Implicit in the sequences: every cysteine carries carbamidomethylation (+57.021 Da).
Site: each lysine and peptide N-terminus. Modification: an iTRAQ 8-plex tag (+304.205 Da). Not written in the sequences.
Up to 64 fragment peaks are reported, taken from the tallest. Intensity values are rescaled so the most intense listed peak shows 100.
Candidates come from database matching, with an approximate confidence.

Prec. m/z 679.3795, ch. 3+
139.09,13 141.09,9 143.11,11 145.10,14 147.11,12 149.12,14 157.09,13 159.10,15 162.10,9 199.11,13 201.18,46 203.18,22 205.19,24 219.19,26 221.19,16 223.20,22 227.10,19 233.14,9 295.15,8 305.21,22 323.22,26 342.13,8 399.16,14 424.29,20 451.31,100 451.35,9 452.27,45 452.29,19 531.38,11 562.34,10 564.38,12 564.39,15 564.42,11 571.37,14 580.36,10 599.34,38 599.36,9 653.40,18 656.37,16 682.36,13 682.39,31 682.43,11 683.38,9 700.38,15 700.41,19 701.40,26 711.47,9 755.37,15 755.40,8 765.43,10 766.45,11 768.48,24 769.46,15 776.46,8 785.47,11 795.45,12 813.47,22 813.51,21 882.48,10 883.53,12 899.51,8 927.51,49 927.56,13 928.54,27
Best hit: FFTINPEDGFIK
Match confidence: 99%
Other contenders: none in contention
Mods: only the fixed ones
Calculated monoisotopic mass: 2035.1240 Da
Intensity explained: 38%
Organism: Felis catus
Order not fixed by the main ion series: P6-E7
Identified fragments: 305.21 cleaved tag | 342.13 PED internal | 424.29 a1 | 451.31 y1 | 452.27 b1 | 564.39 y2 | 599.34 b2 | 682.39 b3-H2O | 700.38 b3 | 711.47 y3 | 768.48 y4 | 785.47 a4 | 795.45 b4-H2O | 813.47 b4 | 883.53 y5 | 927.51 b5

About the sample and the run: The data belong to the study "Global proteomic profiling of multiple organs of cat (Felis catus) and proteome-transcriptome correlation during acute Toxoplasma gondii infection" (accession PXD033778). The specimen is from Felis catus. Proteins were proteolysed with trypsin. Tandem mass spectra were obtained on TripleTOF 5600.